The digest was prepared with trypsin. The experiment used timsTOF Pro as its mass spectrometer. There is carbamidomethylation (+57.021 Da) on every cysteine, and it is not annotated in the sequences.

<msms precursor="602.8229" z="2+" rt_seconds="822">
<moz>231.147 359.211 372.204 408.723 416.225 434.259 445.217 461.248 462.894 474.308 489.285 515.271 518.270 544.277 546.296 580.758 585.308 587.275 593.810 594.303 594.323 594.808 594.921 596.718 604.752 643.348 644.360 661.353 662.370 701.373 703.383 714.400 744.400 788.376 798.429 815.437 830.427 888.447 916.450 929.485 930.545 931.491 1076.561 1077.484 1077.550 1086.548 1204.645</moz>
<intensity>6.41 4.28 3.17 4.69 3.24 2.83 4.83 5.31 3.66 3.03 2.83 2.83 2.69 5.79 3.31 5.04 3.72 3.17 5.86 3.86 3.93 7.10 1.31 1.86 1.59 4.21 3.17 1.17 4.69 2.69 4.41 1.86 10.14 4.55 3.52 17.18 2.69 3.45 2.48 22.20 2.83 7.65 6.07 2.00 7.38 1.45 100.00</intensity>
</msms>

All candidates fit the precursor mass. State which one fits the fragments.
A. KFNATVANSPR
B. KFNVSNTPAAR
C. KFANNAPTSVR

Option A: KFNATVANSPR. Count of matched b and y ions: 8 for A, 5 for B and 4 for C.

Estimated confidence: 99%
Peak identities:
mz,ion
359.211,y3
544.277,y5
643.348,y6
744.400,y7
815.437,y8
929.485,y9
1076.561,y10
461.248,b4
372.204,b3-H2O
714.400,b7-H2O
916.450,b9-NH3
593.810,precursor-H2O 2+
594.303,precursor-NH3 2+
1204.645,precursor